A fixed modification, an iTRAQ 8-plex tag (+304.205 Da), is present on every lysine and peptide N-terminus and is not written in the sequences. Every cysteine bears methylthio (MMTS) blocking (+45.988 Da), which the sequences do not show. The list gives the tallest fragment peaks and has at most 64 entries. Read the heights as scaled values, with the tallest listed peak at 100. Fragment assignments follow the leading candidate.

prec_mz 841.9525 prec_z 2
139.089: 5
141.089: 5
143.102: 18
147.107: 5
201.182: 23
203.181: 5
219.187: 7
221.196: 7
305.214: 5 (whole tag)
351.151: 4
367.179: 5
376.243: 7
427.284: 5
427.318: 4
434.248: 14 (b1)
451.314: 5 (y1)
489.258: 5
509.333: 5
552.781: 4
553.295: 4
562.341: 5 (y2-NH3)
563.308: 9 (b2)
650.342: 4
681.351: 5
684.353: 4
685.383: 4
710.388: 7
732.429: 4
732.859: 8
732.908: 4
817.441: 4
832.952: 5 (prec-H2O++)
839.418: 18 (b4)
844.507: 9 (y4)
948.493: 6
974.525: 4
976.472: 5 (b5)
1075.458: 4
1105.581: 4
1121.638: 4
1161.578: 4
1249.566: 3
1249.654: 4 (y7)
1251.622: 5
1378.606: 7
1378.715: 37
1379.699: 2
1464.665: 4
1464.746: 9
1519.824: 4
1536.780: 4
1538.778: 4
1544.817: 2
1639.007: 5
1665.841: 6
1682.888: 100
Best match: EEFEHQQK
Est. probability: 95%
Modifications: only the fixed ones | Theoretical neutral mass: 1681.8885 Da | Precursor mass error: +1.2 ppm | Intensity explained: 18% | Bonds covered: 5 of 7 | From protein: Heat shock cognate 71 kDa protein (HSPA8, P11142) | Position in protein: 590-597 | Taxon: Homo sapiens | Observed mass: 1681.890 Da | Residues whose order the peaks leave open: F3-E4

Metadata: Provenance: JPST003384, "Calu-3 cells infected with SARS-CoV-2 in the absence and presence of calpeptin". In terms of species, the sample is from Homo sapiens. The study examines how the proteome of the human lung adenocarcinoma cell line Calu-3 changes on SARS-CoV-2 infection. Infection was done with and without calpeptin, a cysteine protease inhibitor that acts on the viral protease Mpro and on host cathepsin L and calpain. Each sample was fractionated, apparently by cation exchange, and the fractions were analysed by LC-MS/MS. Sample conditions: strain: Calu-3; material: cells. The peptides result from digestion with trypsin. Which instrument? TripleTOF 5600.